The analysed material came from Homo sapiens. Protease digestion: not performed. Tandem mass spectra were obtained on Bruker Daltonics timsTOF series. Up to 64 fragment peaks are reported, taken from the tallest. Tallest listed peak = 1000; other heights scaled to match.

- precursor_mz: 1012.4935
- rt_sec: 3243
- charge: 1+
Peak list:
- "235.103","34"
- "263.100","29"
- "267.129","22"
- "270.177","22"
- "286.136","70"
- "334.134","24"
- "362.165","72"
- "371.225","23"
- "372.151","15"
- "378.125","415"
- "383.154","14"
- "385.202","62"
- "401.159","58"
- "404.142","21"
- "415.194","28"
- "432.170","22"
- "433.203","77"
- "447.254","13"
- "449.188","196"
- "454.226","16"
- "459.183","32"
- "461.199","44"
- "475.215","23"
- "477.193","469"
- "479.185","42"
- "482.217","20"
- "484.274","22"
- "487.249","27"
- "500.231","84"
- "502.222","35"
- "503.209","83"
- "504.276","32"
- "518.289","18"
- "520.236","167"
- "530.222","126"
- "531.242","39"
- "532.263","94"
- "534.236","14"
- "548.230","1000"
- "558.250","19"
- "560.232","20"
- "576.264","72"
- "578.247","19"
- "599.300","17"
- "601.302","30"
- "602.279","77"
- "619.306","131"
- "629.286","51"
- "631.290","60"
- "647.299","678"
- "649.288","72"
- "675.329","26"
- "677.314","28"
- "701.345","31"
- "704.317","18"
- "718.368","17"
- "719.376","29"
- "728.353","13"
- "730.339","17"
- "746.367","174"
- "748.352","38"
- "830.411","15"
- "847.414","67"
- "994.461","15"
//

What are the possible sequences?
DFDVAVVTF, 0.99

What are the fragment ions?
267.129 (y_2) | 263.100 (b_2) | 378.125 (b_3) | 477.193 (b_4) | 548.230 (b_5) | 647.299 (b_6) | 746.367 (b_7) | 847.414 (b_8) | 447.254 (y_4-H2O) | 518.289 (y_5-H2O) | 459.183 (b_4-H2O) | 530.222 (b_5-H2O) | 629.286 (b_6-H2O) | 728.353 (b_7-H2O) | 235.103 (a_2) | 520.236 (a_5) | 619.306 (a_6) | 718.368 (a_7) | 270.177 (int. VAV) | 286.136 (int. DVA) | 362.165 (int. FDV) | 371.225 (int. AVVT) | 385.202 (int. DVAV) | 433.203 (int. FDVA)